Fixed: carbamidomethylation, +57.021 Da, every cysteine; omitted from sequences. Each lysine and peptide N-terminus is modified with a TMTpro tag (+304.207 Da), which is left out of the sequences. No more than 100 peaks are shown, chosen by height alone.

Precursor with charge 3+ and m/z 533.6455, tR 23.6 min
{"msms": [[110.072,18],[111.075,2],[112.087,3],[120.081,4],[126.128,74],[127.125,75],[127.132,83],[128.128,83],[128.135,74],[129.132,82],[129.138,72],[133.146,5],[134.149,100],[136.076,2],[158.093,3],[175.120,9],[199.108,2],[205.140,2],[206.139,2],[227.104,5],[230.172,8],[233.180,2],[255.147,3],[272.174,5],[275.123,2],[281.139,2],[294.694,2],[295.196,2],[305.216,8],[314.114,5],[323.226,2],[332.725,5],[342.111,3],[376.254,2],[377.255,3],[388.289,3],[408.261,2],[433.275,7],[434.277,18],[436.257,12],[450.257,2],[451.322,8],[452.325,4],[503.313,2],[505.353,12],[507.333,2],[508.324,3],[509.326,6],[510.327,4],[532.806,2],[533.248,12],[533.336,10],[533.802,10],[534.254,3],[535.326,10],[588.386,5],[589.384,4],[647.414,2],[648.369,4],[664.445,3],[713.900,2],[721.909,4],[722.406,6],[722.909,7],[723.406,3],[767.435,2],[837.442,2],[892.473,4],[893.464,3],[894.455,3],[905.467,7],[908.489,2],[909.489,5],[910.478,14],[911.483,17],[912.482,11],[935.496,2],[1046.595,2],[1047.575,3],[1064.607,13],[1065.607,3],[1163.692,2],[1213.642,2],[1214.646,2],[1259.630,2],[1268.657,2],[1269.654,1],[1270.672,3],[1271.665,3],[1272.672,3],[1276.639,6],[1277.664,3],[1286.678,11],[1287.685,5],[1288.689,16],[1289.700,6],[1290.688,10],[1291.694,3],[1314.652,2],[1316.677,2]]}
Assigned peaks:
| m/z | ion |
|---|---|
| 175.120 | y1 |
| 664.445 | y3 |
| 332.725 | y3++ |
| 1064.607 | y7 |
| 436.257 | b1 |
| 535.326 | b2 |
| 935.496 | b6 |
| 158.093 | y1-NH3 |
| 647.414 | y3-NH3 |
| 1046.595 | y7-H2O |
| 1047.575 | y7-NH3 |
| 408.261 | a1 |
| 507.333 | a2 |
| 112.087 | R-NH3 immonium |
| 305.216 | whole tag |
| 126.128 | tag reporter |
| 127.125 | tag reporter |
| 127.132 | tag reporter |
| 128.128 | tag reporter |
| 128.135 | tag reporter |
| 129.132 | tag reporter |
| 129.138 | tag reporter |
| 133.146 | tag reporter |
| 134.149 | tag reporter |
| 1065.607 | y7 M+1 |
Candidates:
1) MVPTSDKGR (99%)
Formula: C56[13C]14H121N15[15N]4O20S | Calculated mass: 1597.9107 Da | Explained intensity: 66% | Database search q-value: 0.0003 | Protein: Elongation factor 2 (Eef2, P58252)

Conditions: The specimen is from Mus musculus. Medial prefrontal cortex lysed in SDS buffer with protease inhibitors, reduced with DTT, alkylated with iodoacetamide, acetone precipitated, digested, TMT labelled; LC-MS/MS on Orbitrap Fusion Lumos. Recorded for this sample: material: medial prefrontal cortex. The peptides result from digestion with trypsin. Measured on Orbitrap Fusion Lumos.